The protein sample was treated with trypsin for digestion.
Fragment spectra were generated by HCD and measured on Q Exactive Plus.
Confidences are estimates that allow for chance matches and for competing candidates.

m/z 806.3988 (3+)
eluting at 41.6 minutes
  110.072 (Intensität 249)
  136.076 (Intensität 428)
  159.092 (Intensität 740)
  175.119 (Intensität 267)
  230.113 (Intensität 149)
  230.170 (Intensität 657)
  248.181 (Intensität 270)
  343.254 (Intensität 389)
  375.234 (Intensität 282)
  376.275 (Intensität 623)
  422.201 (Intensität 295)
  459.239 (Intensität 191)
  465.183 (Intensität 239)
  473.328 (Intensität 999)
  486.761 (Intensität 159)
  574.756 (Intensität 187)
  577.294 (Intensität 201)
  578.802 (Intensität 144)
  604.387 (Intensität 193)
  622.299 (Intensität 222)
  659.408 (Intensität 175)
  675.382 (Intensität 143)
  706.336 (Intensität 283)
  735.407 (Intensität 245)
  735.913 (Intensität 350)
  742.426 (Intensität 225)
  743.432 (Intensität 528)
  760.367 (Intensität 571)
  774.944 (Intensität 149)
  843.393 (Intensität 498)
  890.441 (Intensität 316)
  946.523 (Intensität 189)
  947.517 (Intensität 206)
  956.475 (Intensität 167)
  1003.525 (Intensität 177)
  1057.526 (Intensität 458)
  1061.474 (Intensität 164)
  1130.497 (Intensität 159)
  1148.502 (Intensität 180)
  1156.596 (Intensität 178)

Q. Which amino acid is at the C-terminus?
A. It is arginine (R).

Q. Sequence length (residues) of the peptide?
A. It has 19 residues.

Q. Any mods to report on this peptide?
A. Reportable modification: yes; a TMT 6/10/11-plex tag on the N-terminus.

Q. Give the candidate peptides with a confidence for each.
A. [TMT6plex]-SAENEWDSLVTLHESDLSR
Assignment confidence: very high

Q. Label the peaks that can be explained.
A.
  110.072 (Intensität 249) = immonium H
  136.076 (Intensität 428) = ?
  159.092 (Intensität 740) = immonium W
  175.119 (Intensität 267) = y1
  230.113 (Intensität 149) = ?
  230.170 (Intensität 657) = tag ion
  248.181 (Intensität 270) = ?
  343.254 (Intensität 389) = ?
  375.234 (Intensität 282) = y3
  376.275 (Intensität 623) = ?
  422.201 (Intensität 295) = y7(2+)
  459.239 (Intensität 191) = ?
  465.183 (Intensität 239) = ?
  473.328 (Intensität 999) = ?
  486.761 (Intensität 159) = ?
  574.756 (Intensität 187) = ?
  577.294 (Intensität 201) = y5
  578.802 (Intensität 144) = y10(2+)
  604.387 (Intensität 193) = ?
  622.299 (Intensität 222) = ?
  659.408 (Intensität 175) = ?
  675.382 (Intensität 143) = ?
  706.336 (Intensität 283) = y6
  735.407 (Intensität 245) = ?
  735.913 (Intensität 350) = ?
  742.426 (Intensität 225) = ?
  743.432 (Intensität 528) = ?
  760.367 (Intensität 571) = b5
  774.944 (Intensität 149) = ?
  843.393 (Intensität 498) = y7
  890.441 (Intensität 316) = ?
  946.523 (Intensität 189) = ?
  947.517 (Intensität 206) = ?
  956.475 (Intensität 167) = y8
  1003.525 (Intensität 177) = ?
  1057.526 (Intensität 458) = y9
  1061.474 (Intensität 164) = b7
  1130.497 (Intensität 159) = b8-H2O
  1148.502 (Intensität 180) = b8
  1156.596 (Intensität 178) = y10

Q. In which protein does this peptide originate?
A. S41 family peptidase (E8L03_06145, A0ABX6NFZ7), residues 356 to 374; number of other genes with the same peptide: 1.

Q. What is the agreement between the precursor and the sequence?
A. Since the calculated m/z is 806.3976, the error works out to +1.5 ppm.